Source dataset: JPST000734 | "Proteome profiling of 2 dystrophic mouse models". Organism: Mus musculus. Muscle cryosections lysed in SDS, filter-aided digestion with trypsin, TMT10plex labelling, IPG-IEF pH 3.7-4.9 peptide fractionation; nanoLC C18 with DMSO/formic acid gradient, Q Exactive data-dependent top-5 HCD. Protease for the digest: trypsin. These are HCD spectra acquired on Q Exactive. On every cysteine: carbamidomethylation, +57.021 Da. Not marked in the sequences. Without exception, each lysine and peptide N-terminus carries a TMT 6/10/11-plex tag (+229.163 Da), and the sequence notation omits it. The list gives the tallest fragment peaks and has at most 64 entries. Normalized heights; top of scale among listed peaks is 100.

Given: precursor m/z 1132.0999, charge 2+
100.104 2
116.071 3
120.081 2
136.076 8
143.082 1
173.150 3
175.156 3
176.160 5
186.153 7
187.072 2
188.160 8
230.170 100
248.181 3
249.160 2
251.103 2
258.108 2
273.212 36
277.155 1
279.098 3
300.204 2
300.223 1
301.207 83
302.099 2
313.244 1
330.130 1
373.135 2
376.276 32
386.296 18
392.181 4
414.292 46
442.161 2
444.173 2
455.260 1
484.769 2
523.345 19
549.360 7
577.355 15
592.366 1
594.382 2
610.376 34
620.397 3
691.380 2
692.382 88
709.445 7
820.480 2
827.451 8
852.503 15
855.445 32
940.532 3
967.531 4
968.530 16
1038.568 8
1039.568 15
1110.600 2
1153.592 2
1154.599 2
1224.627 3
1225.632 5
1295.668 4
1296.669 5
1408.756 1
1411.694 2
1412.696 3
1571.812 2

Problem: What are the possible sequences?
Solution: {"AIYDYIAADADE[+14.0157]VSFK": 0.90}

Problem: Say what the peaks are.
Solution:
- 120.081: imm. F
- 136.076: imm. Y
- 143.082: internal-AA
- 187.072: internal-AD
- 230.170: intact tag
- 249.160: internal-IY-CO
- 251.103: internal-YD-CO
- 258.108: internal-AAD
- 273.212: a1
- 277.155: internal-IY
- 279.098: internal-YD
- 301.207: b1
- 302.099: internal-DAD
- 330.130: internal-ADE[+14.0157]
- 373.135: internal-ADAD
- 376.276: y1
- 386.296: a2
- 392.181: internal-IYD
- 414.292: b2
- 442.161: internal-YDY
- 523.345: y2
- 549.360: a3
- 577.355: b3
- 592.366: y3-H2O
- 610.376: y3
- 692.382: b4
- 709.445: y4
- 827.451: a5
- 852.503: y5
- 855.445: b5
- 940.532: a6
- 967.531: y6
- 968.530: b6
- 1038.568: y7
- 1039.568: b7
- 1110.600: b8
- 1153.592: y8
- 1154.599: y8 isotope
- 1224.627: y9
- 1225.632: b9
- 1295.668: y10
- 1296.669: b10
- 1408.756: y11
- 1411.694: b11
- 1412.696: b11 isotope
- 1571.812: y12